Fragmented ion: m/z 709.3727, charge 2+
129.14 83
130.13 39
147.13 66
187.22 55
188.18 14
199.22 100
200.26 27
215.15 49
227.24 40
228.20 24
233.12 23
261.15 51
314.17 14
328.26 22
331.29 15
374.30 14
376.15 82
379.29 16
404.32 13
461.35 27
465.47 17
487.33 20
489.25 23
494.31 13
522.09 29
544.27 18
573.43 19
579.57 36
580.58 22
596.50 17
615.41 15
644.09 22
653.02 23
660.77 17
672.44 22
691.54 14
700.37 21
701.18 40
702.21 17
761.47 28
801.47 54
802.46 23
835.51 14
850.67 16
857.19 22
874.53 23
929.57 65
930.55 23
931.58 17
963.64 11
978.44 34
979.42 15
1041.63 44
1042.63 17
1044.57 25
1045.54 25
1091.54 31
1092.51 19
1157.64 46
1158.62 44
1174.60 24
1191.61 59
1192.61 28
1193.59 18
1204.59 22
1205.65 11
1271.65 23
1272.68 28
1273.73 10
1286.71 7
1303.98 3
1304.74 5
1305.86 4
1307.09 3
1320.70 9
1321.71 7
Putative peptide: MEDIKEVNQALK
Certainty: 99%
PTMs: none
Formula: C60H104N16O21S
Monoisotopic mass: 1416.7283 Da
Precursor mass error: +1.8 ppm
Bond coverage: 9 of 11
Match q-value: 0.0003
Protein: RUN and FYVE domain-containing protein 1 (RUFY1, Q96T51)
Location: 624-635
Organism: Homo sapiens
Precursor neutral mass: 1416.731 Da
Peak annotations: 129.14 -> y1-H2O, 147.13 -> y1, 233.12 -> a2, 261.15 -> b2, 331.29 -> y3, 376.15 -> b3, 465.47 -> y8²⁺, 489.25 -> b4, 522.09 -> y9²⁺, 544.27 -> b9²⁺, 573.43 -> y5, 579.57 -> y10²⁺, 644.09 -> y11²⁺, 672.44 -> y6, 700.37 -> parent-H2O²⁺, 801.47 -> y7, 802.46 -> y7 iso1, 929.57 -> y8, 930.55 -> y8 iso1, 1042.63 -> y9, 1157.64 -> y10, 1271.65 -> b11, 1286.71 -> y11

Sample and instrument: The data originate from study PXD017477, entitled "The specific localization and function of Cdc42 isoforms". The specimen is from Homo sapiens. Sample conditions: strain: HEK; material: cell lysate; extract: GFP-Trap immunoprecipitation, on-bead trypsin/LysC digest; time: 2 days after transfection. Cleaved with trypsin. These are HCD spectra acquired on Orbitrap Fusion. Low-resolution MS/MS; allow 0.5 m/z on fragment masses.